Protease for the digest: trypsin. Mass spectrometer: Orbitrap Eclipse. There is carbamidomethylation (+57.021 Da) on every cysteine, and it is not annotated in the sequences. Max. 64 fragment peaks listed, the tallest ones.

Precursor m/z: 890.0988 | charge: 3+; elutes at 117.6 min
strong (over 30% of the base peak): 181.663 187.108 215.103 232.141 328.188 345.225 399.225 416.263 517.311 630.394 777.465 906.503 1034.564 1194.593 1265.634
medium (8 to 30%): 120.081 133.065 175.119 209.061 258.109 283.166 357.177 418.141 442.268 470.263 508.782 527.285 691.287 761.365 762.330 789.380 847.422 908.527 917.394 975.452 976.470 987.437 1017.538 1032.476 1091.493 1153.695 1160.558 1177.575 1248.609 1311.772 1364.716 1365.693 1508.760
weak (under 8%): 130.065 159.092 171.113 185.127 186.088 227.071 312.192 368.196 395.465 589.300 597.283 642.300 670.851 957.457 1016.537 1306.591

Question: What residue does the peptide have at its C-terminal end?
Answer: Arginine, R.

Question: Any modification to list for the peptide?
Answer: No modification to report.

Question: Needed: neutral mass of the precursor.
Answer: The neutral mass is 2667.275 Da, from (m/z − 1.00728) × 3.

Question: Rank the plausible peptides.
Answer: DVLAAGDFWGGAGSVACQEFITALGR (prob. 0.99)

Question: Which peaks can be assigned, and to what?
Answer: immonium F 120.081; immonium W 159.092; internal VA 171.113; y1 175.119; internal LA 185.127; internal GGA 186.088; a2 187.108; b2 215.103; y2 232.141; internal QE 258.109; b3 328.188; y3 345.225; b4 399.225; y4 416.263; internal CQE 418.141; a5 442.268; b5 470.263; y9-H2O++ 508.782; y5 517.311; b6 527.285; y6 630.394; y7 777.465; b8 789.380; y17++ 847.422; y8 906.503; b9-H2O 957.457; b9 975.452; y9-NH3 1017.538; b10 1032.476; y9 1034.564; y10-NH3 1177.575; y10 1194.593; y11-NH3 1248.609; y11 1265.634; y12 1364.716; y14 1508.760

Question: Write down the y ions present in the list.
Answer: y1, y2, y3, y4, y5, y6, y7, y8, y9, y10, y11, y12, y14 and y17.

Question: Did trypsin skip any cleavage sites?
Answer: No missed cleavages.